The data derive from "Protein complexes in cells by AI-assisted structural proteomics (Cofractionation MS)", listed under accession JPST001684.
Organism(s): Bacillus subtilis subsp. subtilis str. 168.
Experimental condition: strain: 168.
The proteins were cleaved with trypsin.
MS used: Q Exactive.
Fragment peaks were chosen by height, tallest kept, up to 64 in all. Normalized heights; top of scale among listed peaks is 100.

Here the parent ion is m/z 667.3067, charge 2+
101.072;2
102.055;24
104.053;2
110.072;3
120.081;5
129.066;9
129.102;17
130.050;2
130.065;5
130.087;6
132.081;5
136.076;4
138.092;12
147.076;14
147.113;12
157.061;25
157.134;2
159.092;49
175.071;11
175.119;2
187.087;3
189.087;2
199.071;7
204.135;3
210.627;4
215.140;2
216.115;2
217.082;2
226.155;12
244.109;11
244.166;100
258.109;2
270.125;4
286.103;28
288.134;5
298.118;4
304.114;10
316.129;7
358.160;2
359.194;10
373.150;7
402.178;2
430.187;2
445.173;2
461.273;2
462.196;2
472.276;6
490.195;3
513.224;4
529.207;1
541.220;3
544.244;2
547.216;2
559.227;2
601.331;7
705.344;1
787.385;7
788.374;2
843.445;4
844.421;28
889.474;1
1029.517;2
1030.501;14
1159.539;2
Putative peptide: SSEWGWQ[Deamidated]IDPK
ID confidence: 0.99
PTMs: deamidation on Q7; Mass error: +0.2 ppm; Cleavages seen: 8 of 10; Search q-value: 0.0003; Protein: Aryl-phospho-beta-D-glucosidase BglH (bglH, P40740); Position in protein: 337-347; Measured neutral mass: 1332.599 Da
Fragment ions:
101.072;2 ?
102.055;24 immonium E
104.053;2 ?
110.072;3 ?
120.081;5 ?
129.066;9 ?
129.102;17 y1-H2O
130.050;2 ?
130.065;5 ?
130.087;6 y1-NH3
132.081;5 ?
136.076;4 ?
138.092;12 ?
147.076;14 a2
147.113;12 y1
157.061;25 b2-H2O
157.134;2 ?
159.092;49 immonium W
175.071;11 b2
175.119;2 ?
187.087;3 ?
189.087;2 int. SE-CO
199.071;7 int. SE-H2O
204.135;3 ?
210.627;4 ?
215.140;2 ?
216.115;2 int. WG-CO
217.082;2 int. SE
226.155;12 y2-H2O
244.109;11 int. WG
244.166;100 y2
258.109;2 ?
270.125;4 ?
286.103;28 b3-H2O
288.134;5 int. EW-CO
298.118;4 int. EW-H2O
304.114;10 b3
316.129;7 int. EW
358.160;2 int. Q[Deamidated]ID
359.194;10 y3
373.150;7 int. EWG
402.178;2 ?
430.187;2 int. WGW
445.173;2 ?
461.273;2 ?
462.196;2 a4
472.276;6 y4
490.195;3 b4
513.224;4 ?
529.207;1 b5-H2O
541.220;3 ?
544.244;2 int. WQ[Deamidated]ID
547.216;2 b5
559.227;2 int. EWGW
601.331;7 ?
705.344;1 ?
787.385;7 ?
788.374;2 ?
843.445;4 ?
844.421;28 y7
889.474;1 ?
1029.517;2 ?
1030.501;14 y8
1159.539;2 y9